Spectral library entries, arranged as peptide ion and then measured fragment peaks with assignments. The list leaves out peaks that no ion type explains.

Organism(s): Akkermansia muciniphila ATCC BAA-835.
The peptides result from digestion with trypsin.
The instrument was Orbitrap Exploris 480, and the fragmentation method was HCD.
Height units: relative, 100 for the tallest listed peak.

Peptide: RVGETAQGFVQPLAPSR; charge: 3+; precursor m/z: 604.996
-----
101.071,14% "immonium Q"
120.081,31% "b2-NH3(2+)"
175.119,9% "y1"
228.134,11% "internal VQ"
320.692,14% "y6(2+)"
359.202,12% "y3"
375.718,12% "y7-H2O(2+)"
400.203,11% "b8(2+)"
430.242,12% "y4"
543.328,10% "y5"
614.327,11% "b6"
640.378,100% "y6"
742.384,10% "b7"
751.413,11% "y7-NH3"
768.440,22% "y7"
799.406,41% "b8"
867.510,10% "y8"
918.478,10% "a9"
946.475,34% "b9"
1017.549,11% "a10"
1045.541,16% "b10"
1173.599,9% "b11"
-----
Confidence: 99%

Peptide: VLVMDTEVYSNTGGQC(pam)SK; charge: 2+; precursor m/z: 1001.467
-----
185.165,30% "a2"
213.160,78% "b2"
234.145,8% "y2"
312.228,43% "b3"
346.143,13% "internal VMD"
348.120,5% "internal MDT"
408.191,22% "y3"
445.193,8% "internal DTEV"
447.190,5% "internal VMDT"
459.227,7% "internal LVMD"
477.165,8% "internal MDTE"
536.248,5% "y4"
558.293,8% "b5"
593.271,13% "y5"
650.292,27% "y6"
659.347,6% "b6"
751.340,22% "y7"
770.375,11% "b7-H2O"
788.387,19% "b7"
865.383,26% "y8"
869.444,5% "b8-H2O"
887.452,9% "b8"
935.396,7% "y9-NH3"
952.416,66% "y9"
1097.469,6% "y10-H2O"
1098.456,10% "y10-NH3"
1115.479,100% "y10"
1214.547,44% "y11"
1343.591,21% "y12"
1444.641,19% "y13"
1559.666,20% "y14"
1690.714,14% "y15"
-----
Confidence: 90%